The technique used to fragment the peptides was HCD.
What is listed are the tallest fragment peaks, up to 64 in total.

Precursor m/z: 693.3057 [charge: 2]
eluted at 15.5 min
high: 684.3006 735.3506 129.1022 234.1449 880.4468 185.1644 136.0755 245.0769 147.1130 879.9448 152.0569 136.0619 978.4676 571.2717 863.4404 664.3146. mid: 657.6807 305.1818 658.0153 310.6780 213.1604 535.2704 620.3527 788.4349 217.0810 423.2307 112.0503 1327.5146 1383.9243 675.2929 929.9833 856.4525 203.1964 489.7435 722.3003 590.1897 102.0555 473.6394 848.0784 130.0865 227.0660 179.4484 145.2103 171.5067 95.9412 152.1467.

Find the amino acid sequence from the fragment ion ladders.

Precursor: m/z 693.3057; charge: 2+; neutral mass: 1384.597 Da.

Beginning at water plus a proton (19.018), read the y ions from the C-terminus:
y1 147.1130: +128.0952 = K
y2 234.1449: +87.0319 = S
y3 305.1818: +71.0369 = A
y5 535.2704: +230.0886 = a gap, perhaps E + T
y6 664.3146: +129.0442 = E
y7 735.3506: +71.0360 = A
y8 863.4404: +128.0898 = K
y9 978.4676: +115.0272 = D
From the end of the y ladder to the whole peptide (MH+): 407.14 = an open gap

The b-ion series, read from the N-terminus, with a start of 1.007 (one proton):
b2 245.0769: +244.0696 = a gap, perhaps D + E, or M(+15.99) + P
b(n) 722.3003: +477.2234 = an open gap

Between the cleavages of b 245.0769 and y 978.4676, by the precursor mass: 163.07 = Y

Together the steps give [244.0696]YDKAE[230.0886]ASK, with each open stretch written as its mass.

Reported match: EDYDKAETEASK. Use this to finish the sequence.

ED weighs 244.070, for the gap of 244.0696.
TE weighs 230.090, for the gap of 230.0886.
The peptide's calculated mass is 1384.599 Da.

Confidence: 0.99
Fragment ions:
* 147.1130 = y1 +K
* 234.1449 = y2 +S
* 305.1818 = y3 +A
* 535.2704 = y5 +TE
* 664.3146 = y6 +E
* 735.3506 = y7 +A
* 863.4404 = y8 +K
* 978.4676 = y9 +D
* 489.7435 = y9++
* 571.2717 = y10++ +Y
* 245.0769 = b2 +ED
* 722.3003 = b6
* 129.1022 = y1-H2O
* 130.0865 = y1-NH3
* 227.0660 = b2-H2O
* 102.0555 = a1
* 217.0810 = a2
* 684.3006 = p-H2O++
* 136.0755 = imm(Y)